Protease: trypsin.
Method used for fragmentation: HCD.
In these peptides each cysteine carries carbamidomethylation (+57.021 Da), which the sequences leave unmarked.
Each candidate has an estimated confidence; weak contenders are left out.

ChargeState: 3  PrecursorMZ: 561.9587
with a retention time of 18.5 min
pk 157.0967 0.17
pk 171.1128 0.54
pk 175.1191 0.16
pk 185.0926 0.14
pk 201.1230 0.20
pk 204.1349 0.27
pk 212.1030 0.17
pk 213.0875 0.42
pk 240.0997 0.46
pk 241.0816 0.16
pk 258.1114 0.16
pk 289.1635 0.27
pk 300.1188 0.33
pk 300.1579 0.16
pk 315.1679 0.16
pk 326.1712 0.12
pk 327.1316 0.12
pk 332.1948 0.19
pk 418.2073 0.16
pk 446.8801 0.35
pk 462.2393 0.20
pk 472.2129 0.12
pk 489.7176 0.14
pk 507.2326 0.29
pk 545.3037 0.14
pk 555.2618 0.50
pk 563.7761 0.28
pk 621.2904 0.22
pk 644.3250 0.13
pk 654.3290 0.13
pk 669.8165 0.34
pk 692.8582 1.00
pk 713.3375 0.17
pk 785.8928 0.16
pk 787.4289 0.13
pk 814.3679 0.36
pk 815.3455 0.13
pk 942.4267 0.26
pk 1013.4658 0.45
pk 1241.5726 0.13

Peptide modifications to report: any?
The answer is no.

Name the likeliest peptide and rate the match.
LGEPEENKEINVQGK
Chance of being right: 99%

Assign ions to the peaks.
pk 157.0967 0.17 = ?
pk 171.1128 0.54 = b2+
pk 175.1191 0.16 = ?
pk 185.0926 0.14 = ?
pk 201.1230 0.20 = ?
pk 204.1349 0.27 = y2+
pk 212.1030 0.17 = ?
pk 213.0875 0.42 = ?
pk 240.0997 0.46 = ?
pk 241.0816 0.16 = ?
pk 258.1114 0.16 = ?
pk 289.1635 0.27 = ?
pk 300.1188 0.33 = ?
pk 300.1579 0.16 = b3+
pk 315.1679 0.16 = y3-NH3+
pk 326.1712 0.12 = ?
pk 327.1316 0.12 = ?
pk 332.1948 0.19 = y3+
pk 418.2073 0.16 = ?
pk 446.8801 0.35 = ?
pk 462.2393 0.20 = y12+++
pk 472.2129 0.12 = ?
pk 489.7176 0.14 = ?
pk 507.2326 0.29 = ?
pk 545.3037 0.14 = y5+
pk 555.2618 0.50 = ?
pk 563.7761 0.28 = ?
pk 621.2904 0.22 = ?
pk 644.3250 0.13 = y11++
pk 654.3290 0.13 = ?
pk 669.8165 0.34 = ?
pk 692.8582 1.00 = y12++
pk 713.3375 0.17 = ?
pk 785.8928 0.16 = y14++
pk 787.4289 0.13 = y7+
pk 814.3679 0.36 = ?
pk 815.3455 0.13 = ?
pk 942.4267 0.26 = ?
pk 1013.4658 0.45 = ?
pk 1241.5726 0.13 = ?